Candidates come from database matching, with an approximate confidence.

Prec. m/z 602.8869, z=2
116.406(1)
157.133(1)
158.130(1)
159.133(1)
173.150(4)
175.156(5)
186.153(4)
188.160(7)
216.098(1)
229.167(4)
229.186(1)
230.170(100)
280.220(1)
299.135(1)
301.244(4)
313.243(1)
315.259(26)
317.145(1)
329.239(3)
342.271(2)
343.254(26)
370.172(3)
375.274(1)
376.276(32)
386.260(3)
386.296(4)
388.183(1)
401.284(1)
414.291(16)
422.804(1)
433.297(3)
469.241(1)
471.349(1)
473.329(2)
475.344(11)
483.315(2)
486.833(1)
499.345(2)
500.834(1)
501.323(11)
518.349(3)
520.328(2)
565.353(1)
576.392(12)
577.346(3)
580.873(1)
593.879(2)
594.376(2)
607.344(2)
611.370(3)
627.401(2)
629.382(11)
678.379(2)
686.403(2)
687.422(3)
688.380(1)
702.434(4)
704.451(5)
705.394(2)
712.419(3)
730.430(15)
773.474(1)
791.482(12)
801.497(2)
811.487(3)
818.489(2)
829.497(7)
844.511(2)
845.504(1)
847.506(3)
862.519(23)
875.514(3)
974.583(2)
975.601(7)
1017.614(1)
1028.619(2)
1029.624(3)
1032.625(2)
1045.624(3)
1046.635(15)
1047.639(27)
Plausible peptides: {"[TMT6plex]-IASQTVK[TMT6plex]": 0.99}
Modified residues: a TMT 6/10/11-plex tag on the N-terminus and a TMT 6/10/11-plex tag on K7 | Molecular formula: C48[13C]8H99N11[15N]2O15 | Error: -0.0 ppm | Matched intensity: 69% | Source protein: Proteasome subunit beta type-5 (PSMB5, P28074) | Position in protein: 85-91 | Neutral mass: 1203.759 Da | Cleavage: one end was not made by the enzyme | Order not shown by the fragments: none
What each peak is: int. SQ 216.10, intact tag 230.17, int. SQT-H2O 299.14, a1 315.26, int. SQT 317.15, b1 343.25, y1 376.28, a2 386.30, int. ASQT 388.18, b2 414.29, a3 473.33, y2 475.34, b3-H2O 483.32, b3 501.32, y3 576.39, precursor-H2O(2+) 593.88, precursor-NH3(2+) 594.38, b4-H2O 611.37, b4 629.38, y4-NH3 687.42, a5 702.43, y4 704.45, b5-H2O 712.42, b5 730.43, y5-H2O 773.47, y5 791.48, b6-H2O 811.49, b6 829.50, y6-H2O 844.51, y6 862.52

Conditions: Biological source: Homo sapiens. Conditions of this sample: strain: HUDEP2; material: cells; mixed conditions: wild type and HBB knockout. The digesting enzyme was trypsin. Fragment spectra were generated by HCD and measured on LTQ Orbitrap.